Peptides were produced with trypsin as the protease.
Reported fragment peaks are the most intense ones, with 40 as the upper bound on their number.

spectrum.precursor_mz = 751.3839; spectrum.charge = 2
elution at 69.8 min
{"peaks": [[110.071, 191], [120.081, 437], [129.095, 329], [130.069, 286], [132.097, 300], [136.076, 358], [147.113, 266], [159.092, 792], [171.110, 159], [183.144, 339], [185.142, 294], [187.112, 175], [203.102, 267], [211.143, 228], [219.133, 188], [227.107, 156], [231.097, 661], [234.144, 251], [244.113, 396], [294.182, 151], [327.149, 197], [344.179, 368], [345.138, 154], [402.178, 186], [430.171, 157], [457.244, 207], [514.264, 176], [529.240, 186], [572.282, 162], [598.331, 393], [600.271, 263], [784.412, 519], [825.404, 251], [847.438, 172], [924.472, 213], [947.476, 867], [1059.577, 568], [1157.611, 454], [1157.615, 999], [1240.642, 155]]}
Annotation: 947.476: y(8), 159.092: immonium W, 784.412: y(7), 1157.611: y(10), 598.331: y(6), 136.076: immonium Y, 147.113: y(1), 234.144: y(2), 327.149: b(3)-H2O, 110.071: immonium H, 1240.642: y(11)-H2O
Rank 1: WGTPLYWGHAVSK
Estimated confidence: 99%
Modifications: none
Elemental formula: C73H100N18O17
Backbone bonds with an ion: 6 of 12
Cleavage: one end was not made by the enzyme
Order taken from the database: W1-T3, P4-L5, G8-V11